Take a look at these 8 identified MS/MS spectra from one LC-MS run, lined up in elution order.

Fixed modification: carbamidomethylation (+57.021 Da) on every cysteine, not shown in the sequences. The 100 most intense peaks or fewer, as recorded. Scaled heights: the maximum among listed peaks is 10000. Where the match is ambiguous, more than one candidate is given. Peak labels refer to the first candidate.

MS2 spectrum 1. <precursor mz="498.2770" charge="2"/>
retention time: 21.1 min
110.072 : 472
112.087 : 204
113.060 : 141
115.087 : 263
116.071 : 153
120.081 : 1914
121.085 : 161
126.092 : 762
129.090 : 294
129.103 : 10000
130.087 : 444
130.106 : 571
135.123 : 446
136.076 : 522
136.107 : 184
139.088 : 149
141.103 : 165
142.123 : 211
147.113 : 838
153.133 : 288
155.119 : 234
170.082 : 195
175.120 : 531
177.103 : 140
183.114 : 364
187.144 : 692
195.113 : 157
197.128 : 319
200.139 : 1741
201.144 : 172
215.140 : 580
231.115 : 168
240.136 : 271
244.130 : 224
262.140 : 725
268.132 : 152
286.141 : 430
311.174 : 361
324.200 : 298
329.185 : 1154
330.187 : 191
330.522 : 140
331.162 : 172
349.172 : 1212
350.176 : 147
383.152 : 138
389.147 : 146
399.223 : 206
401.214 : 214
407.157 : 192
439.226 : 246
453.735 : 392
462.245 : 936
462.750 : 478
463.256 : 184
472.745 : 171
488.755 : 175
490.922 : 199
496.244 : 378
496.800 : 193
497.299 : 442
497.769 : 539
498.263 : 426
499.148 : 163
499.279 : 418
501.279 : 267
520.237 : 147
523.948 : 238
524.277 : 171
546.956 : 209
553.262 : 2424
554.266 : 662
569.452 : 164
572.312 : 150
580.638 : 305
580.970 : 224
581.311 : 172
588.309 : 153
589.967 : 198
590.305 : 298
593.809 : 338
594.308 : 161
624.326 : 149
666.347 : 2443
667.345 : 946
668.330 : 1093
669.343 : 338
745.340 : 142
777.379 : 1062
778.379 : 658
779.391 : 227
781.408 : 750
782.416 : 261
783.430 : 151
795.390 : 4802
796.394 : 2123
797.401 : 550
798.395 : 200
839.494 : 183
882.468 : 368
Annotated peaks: y1 +K[Label:13C(6)] 153.133 | y3 +GN 324.200 | y4 +D 439.226 | y6 +TQ 668.330 | y7 +I 781.408 | y8 +T 882.468 | b2 +LT 215.140 | y1-H2O 135.123 | y1-NH3 136.107 | b2-H2O 197.128 | a2 187.144 | y7 M+1 782.416
Candidate peptides: {"LTITQDGNK[Label:13C(6)]": "85%", "anything else": "15%"}

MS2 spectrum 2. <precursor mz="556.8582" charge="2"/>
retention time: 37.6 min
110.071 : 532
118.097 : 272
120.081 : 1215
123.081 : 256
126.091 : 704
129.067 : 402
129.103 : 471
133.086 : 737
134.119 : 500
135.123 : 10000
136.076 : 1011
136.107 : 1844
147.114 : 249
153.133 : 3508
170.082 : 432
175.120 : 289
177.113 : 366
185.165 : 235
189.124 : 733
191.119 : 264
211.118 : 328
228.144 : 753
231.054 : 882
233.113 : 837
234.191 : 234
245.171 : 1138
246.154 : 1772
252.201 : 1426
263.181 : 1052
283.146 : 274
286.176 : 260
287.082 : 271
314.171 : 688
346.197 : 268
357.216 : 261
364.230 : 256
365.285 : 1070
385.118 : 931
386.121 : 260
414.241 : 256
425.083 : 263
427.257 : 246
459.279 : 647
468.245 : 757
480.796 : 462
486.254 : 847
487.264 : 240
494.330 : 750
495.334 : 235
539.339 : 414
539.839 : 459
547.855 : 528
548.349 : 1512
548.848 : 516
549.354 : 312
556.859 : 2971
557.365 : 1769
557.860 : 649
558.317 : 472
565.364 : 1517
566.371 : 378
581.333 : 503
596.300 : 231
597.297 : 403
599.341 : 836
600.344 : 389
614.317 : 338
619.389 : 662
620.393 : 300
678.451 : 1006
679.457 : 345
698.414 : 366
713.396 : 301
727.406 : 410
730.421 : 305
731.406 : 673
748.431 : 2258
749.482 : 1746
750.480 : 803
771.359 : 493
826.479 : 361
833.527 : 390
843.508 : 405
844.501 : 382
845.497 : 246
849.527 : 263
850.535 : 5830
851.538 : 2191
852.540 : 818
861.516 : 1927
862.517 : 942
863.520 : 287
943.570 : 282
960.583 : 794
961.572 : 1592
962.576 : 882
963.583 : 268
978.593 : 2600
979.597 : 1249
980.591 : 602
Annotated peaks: y1 +K[Label:13C(6)] 153.133 | y2 +V 252.201 | y3 +L 365.285 | y4 +E 494.330 | y5 +A 565.364 | y6 +L 678.451 | y7 +A 749.482 | y8 +T 850.535 | y9 +Q 978.593 | b2 +K[Label:13C(6)]Q 263.181 | b3 +T 364.230 | b5 +AL 548.349 | b6 +A 619.389 | b7 +E 748.431 | b8 +L 861.516 | b9 +V 960.583 | b9^2+ 480.796 | y1-H2O 135.123 | y1-NH3 136.107 | y2-H2O 234.191 | y9-NH3 961.572 | b2-H2O 245.171 | b2-NH3 246.154 | b7-H2O 730.421 | b7-NH3 731.406 | b8-H2O 843.508 | p-H2O^2+ 547.855 | p^2+ 556.859 | int(TAL) 286.176 | int(LAE) 314.171 | int(TALA) 357.216 | int(LAEL) 427.257 | y4 M+1 495.334 | b5 M+1 549.354 | p^2+ M+1 557.365 | y5 M+1 566.371 | b6 M+1 620.393 | y6 M+1 679.457 | y7 M+1 750.480 | y8 M+1 851.538 | y8 M+2 852.540 | b8 M+1 862.517 | b8 M+2 863.520 | y9-NH3 M+1 962.576 | y9-NH3 M+2 963.583 | y9 M+1 979.597
Candidate peptides: {"K[Label:13C(6)]QTALAELVK[Label:13C(6)]": "99%"}

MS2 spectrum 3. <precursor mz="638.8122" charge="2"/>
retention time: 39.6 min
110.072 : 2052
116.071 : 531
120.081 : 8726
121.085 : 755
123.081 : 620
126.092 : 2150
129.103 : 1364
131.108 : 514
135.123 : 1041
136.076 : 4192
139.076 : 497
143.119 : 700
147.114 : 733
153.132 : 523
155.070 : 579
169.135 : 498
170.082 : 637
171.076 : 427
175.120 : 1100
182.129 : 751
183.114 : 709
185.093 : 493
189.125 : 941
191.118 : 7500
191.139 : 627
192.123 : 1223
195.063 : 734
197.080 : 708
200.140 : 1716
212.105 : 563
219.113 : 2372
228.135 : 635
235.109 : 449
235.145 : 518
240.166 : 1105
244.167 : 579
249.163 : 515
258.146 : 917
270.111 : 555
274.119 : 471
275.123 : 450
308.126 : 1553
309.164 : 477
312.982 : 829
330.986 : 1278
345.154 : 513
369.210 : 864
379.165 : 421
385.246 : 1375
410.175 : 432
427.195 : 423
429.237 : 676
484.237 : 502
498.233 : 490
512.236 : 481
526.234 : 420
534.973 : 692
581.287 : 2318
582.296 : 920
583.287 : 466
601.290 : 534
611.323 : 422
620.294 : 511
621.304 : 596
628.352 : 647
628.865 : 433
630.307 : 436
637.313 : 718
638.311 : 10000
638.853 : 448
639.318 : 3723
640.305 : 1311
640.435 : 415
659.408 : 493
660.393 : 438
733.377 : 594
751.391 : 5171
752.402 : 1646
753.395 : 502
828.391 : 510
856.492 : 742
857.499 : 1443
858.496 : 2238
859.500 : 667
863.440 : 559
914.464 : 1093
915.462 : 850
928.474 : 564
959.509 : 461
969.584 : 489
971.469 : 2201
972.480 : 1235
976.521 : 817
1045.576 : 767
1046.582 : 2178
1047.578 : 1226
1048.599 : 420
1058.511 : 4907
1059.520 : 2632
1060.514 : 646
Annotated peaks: y1 +K[Label:13C(6)] 153.132 | y2 +S 240.166 | y3 +E 369.210 | y4 +D 484.237 | y5 +P 581.287 | y7 +LG 751.391 | y8 +Y 914.464 | y9 +G 971.469 | y10 +S 1058.511 | b2 +AF 219.113 | b5 +SGY 526.234 | y1-H2O 135.123 | y6-H2O 620.294 | y7-H2O 733.377 | b4-H2O 345.154 | b6-H2O 621.304 | a2 191.118 | a5 498.233 | p-NH3^2+ 630.307 | int(FS) 235.109 | int(GPD) 270.111 | int(SGY) 308.126 | Imm-F 120.081 | Imm-Y 136.076 | Imm-F M+1 121.085 | a2 M+1 192.123 | y5 M+1 582.296 | y7 M+1 752.402 | y8 M+1 915.462 | y9 M+1 972.480 | y10 M+1 1059.520 | y10 M+2 1060.514
Candidate peptides: {"AFSGYLGPDESK[Label:13C(6)]": "99%"}

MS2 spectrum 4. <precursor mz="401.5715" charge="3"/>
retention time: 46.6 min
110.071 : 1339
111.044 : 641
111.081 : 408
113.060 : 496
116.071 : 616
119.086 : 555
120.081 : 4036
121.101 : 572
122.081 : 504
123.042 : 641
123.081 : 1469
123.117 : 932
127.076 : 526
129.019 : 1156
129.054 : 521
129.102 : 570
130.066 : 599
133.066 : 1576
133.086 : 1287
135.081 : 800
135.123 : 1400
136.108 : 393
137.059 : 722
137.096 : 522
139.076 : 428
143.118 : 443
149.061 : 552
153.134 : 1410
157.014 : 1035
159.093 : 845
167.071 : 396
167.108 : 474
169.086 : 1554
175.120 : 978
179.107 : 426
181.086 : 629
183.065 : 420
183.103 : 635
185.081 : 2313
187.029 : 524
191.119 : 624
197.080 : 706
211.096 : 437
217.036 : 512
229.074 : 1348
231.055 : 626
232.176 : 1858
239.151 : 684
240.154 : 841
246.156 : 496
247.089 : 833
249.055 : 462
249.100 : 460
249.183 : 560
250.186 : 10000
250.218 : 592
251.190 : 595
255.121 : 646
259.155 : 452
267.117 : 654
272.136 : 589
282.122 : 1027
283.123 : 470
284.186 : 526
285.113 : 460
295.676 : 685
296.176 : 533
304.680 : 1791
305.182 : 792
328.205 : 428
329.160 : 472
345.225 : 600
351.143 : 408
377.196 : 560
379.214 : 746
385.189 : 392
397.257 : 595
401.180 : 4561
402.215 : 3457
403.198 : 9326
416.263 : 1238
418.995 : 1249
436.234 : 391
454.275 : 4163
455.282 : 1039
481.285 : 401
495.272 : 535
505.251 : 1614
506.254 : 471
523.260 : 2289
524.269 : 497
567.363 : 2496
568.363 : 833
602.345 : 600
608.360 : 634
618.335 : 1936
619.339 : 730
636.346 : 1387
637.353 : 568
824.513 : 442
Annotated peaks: y1 +K[Label:13C(6)] 153.134 | y2 +P 250.186 | y3 +F 397.257 | y4 +G 454.275 | y5 +L 567.363 | y5^2+ 284.186 | y8 +GSI 824.513 | y9^2+ +H 481.285 | b3 +LQH 379.214 | b4 +G 436.234 | b5 +S 523.260 | b6 +I 636.346 | y1-H2O 135.123 | y1-NH3 136.108 | y2-H2O 232.176 | b5-H2O 505.251 | b6-H2O 618.335 | a5 495.272 | a6 608.360 | int(HGS) 282.122 | Imm-H 110.071 | Imm-F 120.081 | y2 M+1 251.190 | int(HGS) M+1 283.123 | y4 M+1 455.282 | b5-H2O M+1 506.254 | y5 M+1 568.363 | b6-H2O M+1 619.339 | b6 M+1 637.353
Candidate peptides: {"LQHGSILGFPK[Label:13C(6)]": "99%"}

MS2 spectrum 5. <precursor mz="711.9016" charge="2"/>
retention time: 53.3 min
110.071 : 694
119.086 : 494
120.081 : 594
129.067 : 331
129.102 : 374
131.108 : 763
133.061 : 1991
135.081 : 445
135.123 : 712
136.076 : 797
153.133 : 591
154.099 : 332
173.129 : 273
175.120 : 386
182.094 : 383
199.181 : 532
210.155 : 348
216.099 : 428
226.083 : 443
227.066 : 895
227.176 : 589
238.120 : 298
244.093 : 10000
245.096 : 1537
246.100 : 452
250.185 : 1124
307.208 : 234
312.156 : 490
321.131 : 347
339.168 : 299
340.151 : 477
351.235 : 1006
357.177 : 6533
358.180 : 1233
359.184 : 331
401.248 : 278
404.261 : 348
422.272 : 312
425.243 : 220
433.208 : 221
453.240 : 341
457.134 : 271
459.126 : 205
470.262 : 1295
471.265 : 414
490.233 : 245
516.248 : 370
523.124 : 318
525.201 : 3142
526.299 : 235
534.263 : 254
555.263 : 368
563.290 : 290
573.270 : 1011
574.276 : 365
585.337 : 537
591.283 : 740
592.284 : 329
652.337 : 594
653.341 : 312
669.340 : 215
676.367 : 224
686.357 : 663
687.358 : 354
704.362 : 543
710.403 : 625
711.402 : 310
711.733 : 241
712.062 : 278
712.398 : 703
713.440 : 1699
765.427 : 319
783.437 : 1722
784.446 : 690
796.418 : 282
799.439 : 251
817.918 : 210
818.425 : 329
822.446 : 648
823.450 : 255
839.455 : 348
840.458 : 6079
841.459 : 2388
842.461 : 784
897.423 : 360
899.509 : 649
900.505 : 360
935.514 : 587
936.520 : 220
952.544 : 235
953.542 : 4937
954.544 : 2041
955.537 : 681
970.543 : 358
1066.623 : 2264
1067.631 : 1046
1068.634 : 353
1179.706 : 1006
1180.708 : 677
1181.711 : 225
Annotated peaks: y1 +K[Label:13C(6)] 153.133 | y2 +P 250.185 | y3 +T 351.235 | y4 +A 422.272 | y5 +Y 585.337 | y7 +PT 783.437 | y8 +G 840.458 | y9 +L 953.542 | y10 +L 1066.623 | y11 +L 1179.706 | b2 +DQ 244.093 | b3 +L 357.177 | b4 +L 470.262 | y1-H2O 135.123 | y4-H2O 404.261 | y7-H2O 765.427 | y8-H2O 822.446 | b2-H2O 226.083 | b2-NH3 227.066 | b3-H2O 339.168 | b3-NH3 340.151 | b4-NH3 453.240 | a2 216.099 | int(LL-CO) 199.181 | int(LL) 227.176 | int(PTYA) 433.208 | Imm-Y 136.076 | b2 M+1 245.096 | b2 M+2 246.100 | b3 M+1 358.180 | b3 M+2 359.184 | b4 M+1 471.265 | y7 M+1 784.446 | y8-H2O M+1 823.450 | y8 M+1 841.459 | y8 M+2 842.461 | y9 M+1 954.544 | y10 M+1 1067.631 | y10 M+2 1068.634 | y11 M+1 1180.708 | y11 M+2 1181.711
Candidate peptides: {"DQLLLGPTYATPK[Label:13C(6)]": "99%"}

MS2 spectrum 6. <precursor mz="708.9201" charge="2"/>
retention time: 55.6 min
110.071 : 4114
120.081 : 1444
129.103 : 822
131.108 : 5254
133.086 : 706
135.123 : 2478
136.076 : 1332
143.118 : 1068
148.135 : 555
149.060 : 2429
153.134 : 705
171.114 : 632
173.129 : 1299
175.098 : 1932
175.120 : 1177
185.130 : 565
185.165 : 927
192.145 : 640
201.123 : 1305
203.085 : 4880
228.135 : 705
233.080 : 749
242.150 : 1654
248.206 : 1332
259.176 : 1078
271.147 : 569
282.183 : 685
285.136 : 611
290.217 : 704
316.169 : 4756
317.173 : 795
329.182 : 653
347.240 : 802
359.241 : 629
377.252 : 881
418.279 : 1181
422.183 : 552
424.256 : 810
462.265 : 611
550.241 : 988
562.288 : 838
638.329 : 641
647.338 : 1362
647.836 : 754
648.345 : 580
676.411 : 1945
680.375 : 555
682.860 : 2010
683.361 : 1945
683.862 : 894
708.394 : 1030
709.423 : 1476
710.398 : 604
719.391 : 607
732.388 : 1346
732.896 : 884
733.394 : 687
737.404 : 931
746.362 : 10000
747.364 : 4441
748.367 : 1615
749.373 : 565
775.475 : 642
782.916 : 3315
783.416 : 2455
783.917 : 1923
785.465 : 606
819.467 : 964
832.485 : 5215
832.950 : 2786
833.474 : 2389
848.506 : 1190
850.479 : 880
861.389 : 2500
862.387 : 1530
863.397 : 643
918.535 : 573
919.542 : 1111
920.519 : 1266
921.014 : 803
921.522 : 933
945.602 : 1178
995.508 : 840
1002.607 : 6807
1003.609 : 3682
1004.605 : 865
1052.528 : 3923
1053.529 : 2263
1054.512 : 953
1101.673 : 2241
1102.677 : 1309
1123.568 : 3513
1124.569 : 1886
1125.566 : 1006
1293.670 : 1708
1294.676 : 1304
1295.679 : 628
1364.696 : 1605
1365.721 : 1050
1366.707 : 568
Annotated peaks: y1 +K[Label:13C(6)] 153.134 | y6 676.411 | y7 +V 775.475 | y10 +GLG 1002.607 | y11 +V 1101.673 | b2 +MA 203.085 | b3 +L 316.169 | y1-H2O 135.123 | y2-H2O 248.206 | int(GLG) 228.135 | Imm-H 110.071 | b3 M+1 317.173 | y10 M+1 1003.609 | y10 M+2 1004.605 | y11 M+1 1102.677
Candidate peptides: {"MALVGLGVSHSVLK[Label:13C(6)]": "99%"}

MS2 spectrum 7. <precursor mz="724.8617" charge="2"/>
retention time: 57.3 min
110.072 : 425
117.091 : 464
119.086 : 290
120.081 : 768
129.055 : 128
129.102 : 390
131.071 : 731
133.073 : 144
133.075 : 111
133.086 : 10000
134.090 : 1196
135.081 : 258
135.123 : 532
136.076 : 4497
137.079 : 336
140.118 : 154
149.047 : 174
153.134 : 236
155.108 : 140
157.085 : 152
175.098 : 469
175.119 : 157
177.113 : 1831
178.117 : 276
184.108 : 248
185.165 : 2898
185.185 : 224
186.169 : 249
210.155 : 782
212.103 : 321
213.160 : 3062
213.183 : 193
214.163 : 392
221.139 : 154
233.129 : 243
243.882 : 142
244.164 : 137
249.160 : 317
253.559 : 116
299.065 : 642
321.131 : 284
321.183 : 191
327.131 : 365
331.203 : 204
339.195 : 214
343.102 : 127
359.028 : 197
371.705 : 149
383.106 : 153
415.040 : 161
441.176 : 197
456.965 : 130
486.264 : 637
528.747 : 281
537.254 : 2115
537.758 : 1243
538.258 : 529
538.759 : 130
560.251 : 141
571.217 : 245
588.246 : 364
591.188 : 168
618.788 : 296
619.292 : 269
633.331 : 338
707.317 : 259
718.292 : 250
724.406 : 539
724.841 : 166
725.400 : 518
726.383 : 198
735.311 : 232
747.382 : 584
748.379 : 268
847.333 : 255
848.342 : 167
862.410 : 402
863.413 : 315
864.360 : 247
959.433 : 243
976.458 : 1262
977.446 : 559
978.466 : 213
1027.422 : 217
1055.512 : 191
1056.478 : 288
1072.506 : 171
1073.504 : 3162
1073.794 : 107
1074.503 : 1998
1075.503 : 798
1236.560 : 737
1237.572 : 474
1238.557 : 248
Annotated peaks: y1 +K[Label:13C(6)] 153.134 | y2 +G 210.155 | y3 +E 339.195 | y4 +F 486.264 | y5 +F 633.331 | y6 +N 747.382 | y7 +D 862.410 | y8 +N 976.458 | y9 +P 1073.504 | y9^2+ 537.254 | y10 +Y 1236.560 | y10^2+ 618.788 | b2 +VL 213.160 | y1-H2O 135.123 | y3-H2O 321.183 | y8-NH3 959.433 | y9-NH3 1056.478 | y9-NH3^2+ 528.747 | a2 185.165 | int(PN-CO) 184.108 | int(PN) 212.103 | int(PND) 327.131 | int(PNDN) 441.176 | int(PNDNF) 588.246 | int(PNDNFF) 735.311 | Imm-F 120.081 | Imm-Y 136.076 | Imm-Y M+1 137.079 | a2 M+1 186.169 | b2 M+1 214.163 | y9^2+ M+1 537.758 | y9^2+ M+2 538.258 | y9^2+ M+3 538.759 | y10^2+ M+1 619.292 | y6 M+1 748.379 | y7 M+1 863.413 | y9 M+1 1074.503 | y9 M+2 1075.503 | y10 M+1 1237.572
Candidate peptides: {"VLYPNDNFFEGK[Label:13C(6)]": "99%"}

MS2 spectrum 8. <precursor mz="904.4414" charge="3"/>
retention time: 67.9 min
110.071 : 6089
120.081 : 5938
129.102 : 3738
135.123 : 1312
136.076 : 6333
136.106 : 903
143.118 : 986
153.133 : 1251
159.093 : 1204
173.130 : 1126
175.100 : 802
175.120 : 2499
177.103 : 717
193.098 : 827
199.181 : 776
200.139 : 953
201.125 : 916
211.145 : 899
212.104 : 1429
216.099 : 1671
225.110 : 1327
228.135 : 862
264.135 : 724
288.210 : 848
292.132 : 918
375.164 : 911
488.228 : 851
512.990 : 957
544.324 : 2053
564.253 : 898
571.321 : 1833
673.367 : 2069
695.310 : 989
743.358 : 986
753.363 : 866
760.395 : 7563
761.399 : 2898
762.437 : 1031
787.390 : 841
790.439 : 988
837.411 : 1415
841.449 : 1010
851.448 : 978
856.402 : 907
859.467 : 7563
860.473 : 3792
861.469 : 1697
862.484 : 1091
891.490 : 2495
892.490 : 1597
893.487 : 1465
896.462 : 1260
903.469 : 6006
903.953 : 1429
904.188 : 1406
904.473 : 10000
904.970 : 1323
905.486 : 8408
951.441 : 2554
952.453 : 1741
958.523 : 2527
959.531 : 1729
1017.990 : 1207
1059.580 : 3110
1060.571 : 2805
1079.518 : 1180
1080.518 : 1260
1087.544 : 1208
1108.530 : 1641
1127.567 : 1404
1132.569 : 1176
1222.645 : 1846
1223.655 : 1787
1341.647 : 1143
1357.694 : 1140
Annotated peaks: y1 +R 175.120 | y5 544.324 | y6 +E 673.367 | y7 +S 760.395 | y8 +V 859.467 | y9 +V 958.523 | y10 +T 1059.580 | y11 +Y 1222.645 | b2 +SI 201.125 | b8 951.441 | y8-H2O 841.449 | a2 173.130 | int(NL-CO) 200.139 | int(SQ) 216.099 | int(NL) 228.135 | int(QY-CO) 264.135 | int(QY) 292.132 | Imm-H 110.071 | Imm-F 120.081 | Imm-Y 136.076 | y7 M+1 761.399 | y8 M+1 860.473 | y8 M+2 861.469 | b8 M+1 952.453 | y9 M+1 959.531 | y11 M+1 1223.655
Candidate peptides: {"SIYHFM[Oxidation]GVSSFSQYTVVSEANLAR at M+2": "90%"}

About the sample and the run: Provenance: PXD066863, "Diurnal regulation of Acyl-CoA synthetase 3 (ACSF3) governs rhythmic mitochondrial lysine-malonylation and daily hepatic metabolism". The sample analysed here came from Mus musculus. The sample: material: liver; genotype: Acsf3 knockdown (sh-Acsf3); time: 21 hour; extract: anti-malonyl-lysine antibody enrichment; spike-in: heavy SILAC liver reference mix. The peptides result from digestion with trypsin. The instrument was Orbitrap Exploris 480, and the fragmentation method was HCD.